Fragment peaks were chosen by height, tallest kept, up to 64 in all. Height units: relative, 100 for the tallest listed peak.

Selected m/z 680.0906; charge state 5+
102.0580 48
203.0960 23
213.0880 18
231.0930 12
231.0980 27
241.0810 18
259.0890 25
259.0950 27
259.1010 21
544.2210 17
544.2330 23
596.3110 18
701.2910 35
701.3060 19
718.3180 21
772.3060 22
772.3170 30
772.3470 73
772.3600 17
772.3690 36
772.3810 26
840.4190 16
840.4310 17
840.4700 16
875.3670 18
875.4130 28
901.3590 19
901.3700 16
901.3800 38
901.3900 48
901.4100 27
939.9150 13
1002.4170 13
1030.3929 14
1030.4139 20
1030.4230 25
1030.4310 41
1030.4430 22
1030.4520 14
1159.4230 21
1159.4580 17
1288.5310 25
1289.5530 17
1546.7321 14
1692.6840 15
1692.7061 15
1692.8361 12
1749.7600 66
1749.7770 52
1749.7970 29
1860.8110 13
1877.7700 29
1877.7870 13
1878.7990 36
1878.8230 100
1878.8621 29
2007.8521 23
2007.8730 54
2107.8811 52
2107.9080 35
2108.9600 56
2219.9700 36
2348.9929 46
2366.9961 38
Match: (me2)-EREEEAEEEETEEGEQEQSHNPFHFHR (prob. 0.40); else another sequence or form (prob. 0.60)
Neutral mass: 3395.417 Da
Annotation:
* 1878.8230 = y15
* 772.3470 = b6
* 2007.8730 = y16
* 1749.7770 = y14
* 901.3900 = b7
* 2348.9929 = y19-H2O
* 1030.4310 = b8
* 2366.9961 = y19
* 2219.9700 = y18-H2O
* 1288.5310 = b10
* 544.2330 = int REEE
* 701.3060 = b5
* 596.3110 = y4
* 840.4310 = y6
* 1159.4580 = b9
* 939.9150 = y15(2+)
* 1860.8110 = y15-H2O

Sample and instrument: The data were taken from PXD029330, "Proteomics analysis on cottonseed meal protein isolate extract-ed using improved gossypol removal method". organism=Gossypium hirsutum. Sample conditions: material: cottonseed meal protein isolate; treatment: gossypol removal (phosphoric acid in ethanol). Digested with trypsin. The peptides were measured on TripleTOF 6600.